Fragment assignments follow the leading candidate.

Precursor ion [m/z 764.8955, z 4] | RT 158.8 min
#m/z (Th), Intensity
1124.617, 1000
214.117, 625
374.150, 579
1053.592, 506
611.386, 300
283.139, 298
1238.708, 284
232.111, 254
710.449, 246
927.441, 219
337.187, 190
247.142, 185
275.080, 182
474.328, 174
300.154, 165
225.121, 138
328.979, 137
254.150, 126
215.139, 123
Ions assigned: 474.33: y4+, 611.39: y5+ +H, 710.45: y6+ +V, 1053.59: y9+ +DEV, 1124.62: y10+ +A, 214.12: b2+ +VN, 374.15: b3+ +C(cam), 215.14: internal TL, 247.14: internal VF, 275.08: internal NC(cam), 300.15: internal LAD
Candidate sequences: {"VNC(cam)VGGDTHNVFVYGSLLADEVVHTLLK": "high"}
Monoisotopic mass: 3055.5437 Da; Precursor mass error: +3.0 ppm; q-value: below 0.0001; Protein match: Putative gamma-glutamylcyclotransferase (LOC100527521, C6T4K7); Measured neutral mass: 3055.553 Da

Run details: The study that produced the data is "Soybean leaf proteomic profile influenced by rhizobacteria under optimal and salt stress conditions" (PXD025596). Biological source: Glycine max. Sample conditions: material: leaf; setting: growth chamber, vermiculite; time: 28 days after planting. Enzyme used for proteolysis: trypsin. Measurements were performed with Q Exactive HF as the instrument.